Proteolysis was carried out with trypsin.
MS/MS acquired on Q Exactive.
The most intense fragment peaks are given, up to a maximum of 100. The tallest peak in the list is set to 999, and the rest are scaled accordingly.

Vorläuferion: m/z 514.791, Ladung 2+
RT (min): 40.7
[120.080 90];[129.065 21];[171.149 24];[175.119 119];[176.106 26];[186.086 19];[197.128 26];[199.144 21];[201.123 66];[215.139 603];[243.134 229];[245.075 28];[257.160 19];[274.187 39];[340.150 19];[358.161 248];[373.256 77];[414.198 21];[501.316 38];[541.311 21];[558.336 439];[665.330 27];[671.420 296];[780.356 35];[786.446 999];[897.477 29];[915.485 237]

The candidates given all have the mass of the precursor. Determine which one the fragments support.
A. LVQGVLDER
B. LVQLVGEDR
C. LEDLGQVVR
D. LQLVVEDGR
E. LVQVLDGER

Candidate C, LEDLGQVVR. A count of matched b and y ions gives 2 for A, 2 for B, 10 for C, 2 for D and 2 for E.

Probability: 99%
Labelled peaks:
  171.15 int(VV-28)
  175.12 y(1)
  186.09 int(GQ)
  199.14 int(VV)
  215.14 a(2)
  243.13 b(2)
  245.08 int(ED)
  257.16 y(2)-17
  274.19 y(2)
  340.15 b(3)-18
  358.16 b(3)
  373.26 y(3)
  414.20 int(DLGQ)
  501.32 y(4)
  541.31 y(5)-17
  558.34 y(5)
  671.42 y(6)
  786.45 y(7)
  897.48 y(8)-18
  915.49 y(8)